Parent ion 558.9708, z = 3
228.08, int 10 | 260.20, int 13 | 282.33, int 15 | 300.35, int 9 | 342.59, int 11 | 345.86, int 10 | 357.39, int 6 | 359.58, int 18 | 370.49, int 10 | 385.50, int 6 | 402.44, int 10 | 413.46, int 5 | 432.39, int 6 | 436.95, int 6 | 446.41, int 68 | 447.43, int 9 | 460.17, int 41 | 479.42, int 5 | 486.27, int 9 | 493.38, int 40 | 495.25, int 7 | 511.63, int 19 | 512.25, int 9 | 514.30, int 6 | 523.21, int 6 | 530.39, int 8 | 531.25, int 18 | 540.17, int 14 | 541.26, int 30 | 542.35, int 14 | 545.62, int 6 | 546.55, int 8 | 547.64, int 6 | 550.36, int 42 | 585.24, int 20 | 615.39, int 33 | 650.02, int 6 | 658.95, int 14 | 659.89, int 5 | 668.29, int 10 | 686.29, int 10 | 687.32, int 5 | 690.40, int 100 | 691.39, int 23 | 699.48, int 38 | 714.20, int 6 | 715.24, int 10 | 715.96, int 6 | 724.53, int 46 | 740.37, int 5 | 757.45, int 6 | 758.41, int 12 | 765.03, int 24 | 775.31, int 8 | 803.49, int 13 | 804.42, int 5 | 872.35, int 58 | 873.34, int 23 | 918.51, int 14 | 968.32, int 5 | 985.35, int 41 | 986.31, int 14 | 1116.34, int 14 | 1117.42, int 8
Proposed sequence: NLEEVTADLMLSVLK 99%
Modified residues: none
Calculated monoisotopic mass: 1673.8910 Da
Precursor mass error: -0.2 ppm
Matched intensity: 74%
Bonds covered: 12 of 14
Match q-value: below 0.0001
Taxon: Bemisia tabaci
Measured neutral mass: 1673.891 Da
Order not shown by the fragments: N1-L2
Ions assigned:
b2: 228.08
y2: 260.20
y6²⁺: 345.86
y7²⁺: 402.44
b8²⁺: 436.95
y4: 446.41
y4 isotope: 447.43
y8²⁺: 460.17
b4: 486.27
b9²⁺: 493.38
y9²⁺: 495.25
y5-H2O: 541.26
y5-H2O isotope: 542.35
b5: 585.24
b11²⁺: 615.39
b12-H2O²⁺: 650.02
b12²⁺: 658.95
b6-H2O: 668.29
b6: 686.29
b6 isotope: 687.32
y6: 690.40
y6 isotope: 691.39
b13-H2O²⁺: 699.48
y13²⁺: 724.53
b7-NH3: 740.37
b7: 757.45
b14²⁺: 765.03
y7: 803.49
y7 isotope: 804.42
b8: 872.35
b8 isotope: 873.34
y8: 918.51
b9: 985.35
b9 isotope: 986.31
b10: 1116.34
b10 isotope: 1117.42

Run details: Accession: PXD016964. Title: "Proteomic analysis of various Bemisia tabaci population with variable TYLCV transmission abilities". This one is from Bemisia tabaci. Sample conditions: material: whole adult insects; medium: cotton seedlings. The proteins had been digested by trypsin. Measured on LTQ Orbitrap Velos. MS2 resolution: low (0.5 m/z tolerance).